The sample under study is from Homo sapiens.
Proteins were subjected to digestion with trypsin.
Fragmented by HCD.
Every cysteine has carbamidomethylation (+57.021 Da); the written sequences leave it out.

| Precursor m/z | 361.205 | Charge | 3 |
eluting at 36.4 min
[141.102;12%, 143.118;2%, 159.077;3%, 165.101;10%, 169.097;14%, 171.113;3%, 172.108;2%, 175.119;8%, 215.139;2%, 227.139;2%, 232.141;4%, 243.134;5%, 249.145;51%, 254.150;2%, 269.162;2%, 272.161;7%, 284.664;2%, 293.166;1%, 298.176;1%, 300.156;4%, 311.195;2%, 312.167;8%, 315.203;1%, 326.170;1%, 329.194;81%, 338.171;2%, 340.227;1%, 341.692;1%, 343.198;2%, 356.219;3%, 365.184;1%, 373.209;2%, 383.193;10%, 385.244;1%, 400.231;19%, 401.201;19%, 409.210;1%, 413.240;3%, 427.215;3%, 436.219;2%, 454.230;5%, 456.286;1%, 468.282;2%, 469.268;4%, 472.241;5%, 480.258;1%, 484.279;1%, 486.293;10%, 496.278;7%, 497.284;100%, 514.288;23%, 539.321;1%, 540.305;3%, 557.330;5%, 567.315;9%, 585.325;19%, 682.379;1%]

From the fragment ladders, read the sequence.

Precursor m/z 361.205, charge 3+, neutral mass 1080.593 Da.

Stepping through the y ions from the C-terminus, beginning from water plus a proton (19.018):
y1 175.119: +156.101 = R
y2 232.141: +57.022 = G
y3 329.194: +97.053 = P
y4 400.231: +71.037 = A
y5 497.284: +97.053 = P
Spacing between the final y ion and MH+: 584.32 = residues left unassigned

b ladder as read from the N-terminus, with a proton (1.007) as the base:
b2 159.077: +158.070 = maybe A + S, or G + T; order not shown
b3 272.161: +113.084 = L/I
b4 401.201: +129.040 = E
b5 514.288: +113.087 = L/I
b6 585.325: +71.037 = A
b7 682.379: +97.054 = P

Combined: [gap 158.070]LELAPAPGR. These steps give only the mass of each gap. L stands for leucine or isoleucine, which have the same mass.

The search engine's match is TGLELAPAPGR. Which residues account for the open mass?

TG weighs 158.069, for the gap of 158.070.
Whole peptide: calculated 1080.593 Da, measured 1080.593.

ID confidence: firm, 99%
What each peak is:
141.10  internal AP-CO
143.12  internal GL-CO
159.08  b2
165.10  y3²⁺
169.10  internal AP
171.11  internal GL
175.12  y1
215.14  internal LE-CO
232.14  y2
243.13  internal LE
249.15  y5²⁺
254.15  b3-H2O
272.16  b3
284.66  y6²⁺
300.16  internal GLE
312.17  y3-NH3
329.19  y3
356.22  internal LEL
373.21  a4
383.19  b4-H2O
400.23  y4
401.20  b4
413.24  internal GLEL
480.26  y5-NH3
486.29  a5
496.28  b5-H2O
497.28  y5
514.29  b5
557.33  a6
567.32  b6-H2O
585.33  b6
682.38  b7